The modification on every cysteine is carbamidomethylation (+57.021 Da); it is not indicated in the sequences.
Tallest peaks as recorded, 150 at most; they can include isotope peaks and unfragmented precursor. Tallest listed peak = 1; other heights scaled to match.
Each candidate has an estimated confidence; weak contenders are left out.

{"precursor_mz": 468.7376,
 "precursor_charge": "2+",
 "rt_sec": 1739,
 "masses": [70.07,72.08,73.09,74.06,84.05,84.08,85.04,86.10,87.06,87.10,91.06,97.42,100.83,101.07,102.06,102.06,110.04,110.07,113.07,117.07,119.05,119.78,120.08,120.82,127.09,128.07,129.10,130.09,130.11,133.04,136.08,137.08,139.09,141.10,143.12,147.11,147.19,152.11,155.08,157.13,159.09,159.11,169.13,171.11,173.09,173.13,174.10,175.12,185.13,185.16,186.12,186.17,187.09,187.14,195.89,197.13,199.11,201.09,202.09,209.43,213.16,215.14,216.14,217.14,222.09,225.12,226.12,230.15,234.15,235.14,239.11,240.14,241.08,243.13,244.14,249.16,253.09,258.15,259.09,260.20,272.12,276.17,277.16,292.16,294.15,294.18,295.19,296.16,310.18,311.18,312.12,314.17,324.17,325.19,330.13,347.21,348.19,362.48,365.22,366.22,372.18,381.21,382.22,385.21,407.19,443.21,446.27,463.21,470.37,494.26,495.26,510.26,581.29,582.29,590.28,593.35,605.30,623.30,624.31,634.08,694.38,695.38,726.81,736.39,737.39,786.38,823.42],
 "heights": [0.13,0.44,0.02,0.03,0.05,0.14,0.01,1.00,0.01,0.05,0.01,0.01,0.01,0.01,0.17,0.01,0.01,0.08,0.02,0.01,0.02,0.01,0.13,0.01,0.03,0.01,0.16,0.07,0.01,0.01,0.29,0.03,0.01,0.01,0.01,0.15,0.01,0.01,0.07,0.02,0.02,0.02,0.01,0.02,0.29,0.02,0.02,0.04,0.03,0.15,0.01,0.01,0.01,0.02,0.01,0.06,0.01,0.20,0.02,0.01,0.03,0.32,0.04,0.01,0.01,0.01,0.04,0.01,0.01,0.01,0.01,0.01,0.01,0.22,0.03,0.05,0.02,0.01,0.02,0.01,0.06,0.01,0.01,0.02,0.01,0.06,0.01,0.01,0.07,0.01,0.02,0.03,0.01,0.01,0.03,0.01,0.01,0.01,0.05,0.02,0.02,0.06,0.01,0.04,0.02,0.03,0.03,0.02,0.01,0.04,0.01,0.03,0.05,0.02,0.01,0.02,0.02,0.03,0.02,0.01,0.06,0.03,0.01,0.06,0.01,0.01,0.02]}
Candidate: AELEEAFK, very strong, 99%
Elemental formula: C42H65N9O15; Calculated monoisotopic mass: 935.4600 Da; Mass error: +0.7 ppm; Bonds covered: 6 of 7; Species: Elysia crispata; Observed mass: 935.461 Da; Order not shown by the fragments: A1-E2
Labelled peaks:
m/z 84.05: imm(E-H2O)
m/z 84.08: imm(K-NH3)
m/z 86.10: imm(L/I)
m/z 87.10: imm(L/I) isotope
m/z 102.06: imm(E)
m/z 120.08: imm(F)
m/z 129.10: y1-H2O+
m/z 130.09: y1-NH3+
m/z 130.11: y1-H2O+ isotope
m/z 147.11: y1+
m/z 173.09: a2+
m/z 174.10: a2+ isotope
m/z 201.09: b2+
m/z 202.09: b2+ isotope
m/z 276.17: y2-H2O+
m/z 277.16: y2-NH3+
m/z 294.18: y2+
m/z 295.19: y2+ isotope
m/z 296.16: b3-H2O+
m/z 312.12: int(EEA-H2O)
m/z 314.17: b3+
m/z 330.13: int(EEA)
m/z 347.21: y3-H2O+
m/z 348.19: y3-NH3+
m/z 365.22: y3+
m/z 366.22: y3+ isotope
m/z 372.18: int(ELE)
m/z 443.21: b4+
m/z 494.26: y4+
m/z 495.26: y4+ isotope
m/z 605.30: y5-H2O+
m/z 623.30: y5+
m/z 624.31: y5+ isotope
m/z 736.39: y6+
m/z 737.39: y6+ isotope
Probable co-eluting peptide: LEIAEAYK [z=2] - b2+ 243.13, y2+ 310.18, y3+ 381.21, y4+ 510.26, y5+ 581.29, y6+ 694.38, y7+ 823.42

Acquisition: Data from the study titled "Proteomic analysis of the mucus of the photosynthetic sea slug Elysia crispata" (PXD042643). Sample organism: Elysia crispata. Experimental condition: material: mucus; time: adult. For digestion, trypsin was used. Fragmentation by HCD; spectra measured on Q Exactive.